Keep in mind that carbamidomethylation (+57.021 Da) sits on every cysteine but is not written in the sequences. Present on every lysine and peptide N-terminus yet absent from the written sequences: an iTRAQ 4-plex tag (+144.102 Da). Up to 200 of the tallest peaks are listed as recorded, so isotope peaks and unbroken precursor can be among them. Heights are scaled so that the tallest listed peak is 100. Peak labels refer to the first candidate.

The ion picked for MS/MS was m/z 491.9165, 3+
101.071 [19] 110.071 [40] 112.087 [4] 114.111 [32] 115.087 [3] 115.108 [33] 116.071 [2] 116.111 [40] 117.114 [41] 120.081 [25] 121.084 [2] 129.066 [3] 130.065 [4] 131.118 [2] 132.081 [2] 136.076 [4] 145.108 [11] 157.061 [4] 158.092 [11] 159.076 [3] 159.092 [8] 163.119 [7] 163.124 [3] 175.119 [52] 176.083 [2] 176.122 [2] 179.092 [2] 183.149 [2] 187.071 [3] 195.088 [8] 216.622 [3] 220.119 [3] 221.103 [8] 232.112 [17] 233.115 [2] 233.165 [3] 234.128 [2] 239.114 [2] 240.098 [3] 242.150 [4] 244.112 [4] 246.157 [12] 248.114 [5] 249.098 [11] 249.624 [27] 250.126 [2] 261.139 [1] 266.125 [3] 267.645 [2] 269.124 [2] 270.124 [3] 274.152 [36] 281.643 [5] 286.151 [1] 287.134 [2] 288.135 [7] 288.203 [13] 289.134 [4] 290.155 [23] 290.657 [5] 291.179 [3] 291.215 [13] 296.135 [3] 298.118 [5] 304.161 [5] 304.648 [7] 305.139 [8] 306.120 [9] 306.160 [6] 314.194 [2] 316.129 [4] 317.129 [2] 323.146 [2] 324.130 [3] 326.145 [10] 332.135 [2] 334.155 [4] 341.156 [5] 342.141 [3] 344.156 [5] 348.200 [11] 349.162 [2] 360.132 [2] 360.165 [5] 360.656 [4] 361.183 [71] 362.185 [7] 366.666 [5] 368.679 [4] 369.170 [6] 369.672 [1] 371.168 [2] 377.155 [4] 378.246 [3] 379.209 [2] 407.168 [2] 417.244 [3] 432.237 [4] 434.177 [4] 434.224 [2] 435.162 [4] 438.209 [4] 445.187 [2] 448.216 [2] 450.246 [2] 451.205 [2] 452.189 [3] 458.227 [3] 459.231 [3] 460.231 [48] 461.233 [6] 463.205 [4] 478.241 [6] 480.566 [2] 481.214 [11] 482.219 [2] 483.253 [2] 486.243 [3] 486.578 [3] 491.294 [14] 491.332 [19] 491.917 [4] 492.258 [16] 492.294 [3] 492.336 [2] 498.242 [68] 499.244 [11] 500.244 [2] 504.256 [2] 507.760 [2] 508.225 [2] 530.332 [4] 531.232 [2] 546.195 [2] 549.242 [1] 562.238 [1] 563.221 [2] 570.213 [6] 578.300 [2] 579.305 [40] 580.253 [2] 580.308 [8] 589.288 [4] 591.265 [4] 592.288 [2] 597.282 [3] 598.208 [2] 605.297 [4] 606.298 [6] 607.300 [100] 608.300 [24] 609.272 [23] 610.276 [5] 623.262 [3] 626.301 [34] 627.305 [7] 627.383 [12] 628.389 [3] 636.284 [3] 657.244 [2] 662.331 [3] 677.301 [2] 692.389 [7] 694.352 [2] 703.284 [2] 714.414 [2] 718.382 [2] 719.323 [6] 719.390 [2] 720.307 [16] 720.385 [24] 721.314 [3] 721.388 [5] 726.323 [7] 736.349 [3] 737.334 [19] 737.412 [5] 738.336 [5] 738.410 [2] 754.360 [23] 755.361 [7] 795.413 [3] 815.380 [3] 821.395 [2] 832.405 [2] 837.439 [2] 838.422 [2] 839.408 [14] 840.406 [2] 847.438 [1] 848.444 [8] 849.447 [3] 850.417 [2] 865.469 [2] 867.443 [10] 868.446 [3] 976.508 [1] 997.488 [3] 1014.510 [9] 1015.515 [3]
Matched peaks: b3 at 607.30, y3 at 361.18, y4 at 498.24, y1 at 175.12, b2 at 460.23, reporter at 117.11, imm(H) at 110.07, a3 at 579.31, reporter at 116.11, b1 at 274.15, y5 at 626.30, reporter at 115.11, reporter at 114.11, y4++ at 249.62, imm(F) at 120.08, b4 at 720.39, b3 13C at 608.30, y6 at 754.36, y5-NH3 at 609.27, imm(Q) at 101.07, y6-NH3 at 737.33, a1 at 246.16, y4 13C at 499.24, y1-NH3 at 158.09, cleaved tag at 145.11, y4-NH3 at 481.21, y7 at 867.44, int. HGE-H2O at 306.12, y8 at 1014.51, b5 at 848.44, a3 13C at 580.31, y5-NH3++ at 305.14, int. HG at 195.09, imm(W) at 159.09, y5 13C at 627.31, y3 13C at 362.19, a4 at 692.39, y5-H2O++ at 304.65, y6 13C at 755.36, y6-NH3++ at 369.17, b2 13C at 461.23, int. WF-CO at 306.16, y5-NH3 13C at 610.28, b4 13C at 721.39, y2 at 304.16, y6-NH3 13C at 738.34, y3-NH3 at 344.16, a2 at 432.24, y6-H2O++ at 368.68, int. WF at 334.16, int. LQ at 242.15, imm(R-NH3) at 112.09, precursor+++ at 491.92, b3-H2O at 589.29, y7 13C at 868.45, int. HGE at 324.13, int. QH at 266.13, precursor-NH3+++ at 486.24, b5 13C at 849.45, int. QHGE at 452.19, int. GE at 187.07, precursor-NH3+++ 13C at 486.58, int. GE-CO at 159.08, y6-H2O at 736.35, y8-NH3 at 997.49, y8 13C at 1015.52, y8++ at 507.76, y9-NH3++ at 592.29, y1 13C at 176.12, y4++ 13C at 250.13, y7-NH3 at 850.42, int. QQHG at 451.21, y4 13C2 at 500.24, y7++ at 434.22, y2-NH3 at 287.13, y4-NH3 13C at 482.22, imm(F) 13C at 121.08, int. QHG at 323.15, y6-NH3++ 13C at 369.67, y2-H2O at 286.15, b6 at 976.51
Rank 1: EWFLQQHGER
Estimated probability: 0.99
PTMs: only the fixed ones
Formula: C64[13C]3H96N19[15N]O18
Calculated monoisotopic mass: 1472.7282 Da
Intensity explained: 68%
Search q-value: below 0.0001
Protein: RIB43A-like with coiled-coils protein 2 (Ribc2, Q9D4Q1)
Location: 161-170
Taxon: Mus musculus
Precursor neutral mass: 1472.728 Da
Order taken from the database: none

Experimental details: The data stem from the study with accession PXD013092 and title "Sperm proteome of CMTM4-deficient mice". Sample: Mus musculus. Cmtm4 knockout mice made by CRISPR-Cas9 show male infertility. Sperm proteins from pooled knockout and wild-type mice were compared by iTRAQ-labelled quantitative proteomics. Sample details: material: sperm; itraq mix: Cmtm4 knockout and wild type. The peptides come from proteins digested with trypsin. These spectra were measured on Q Exactive.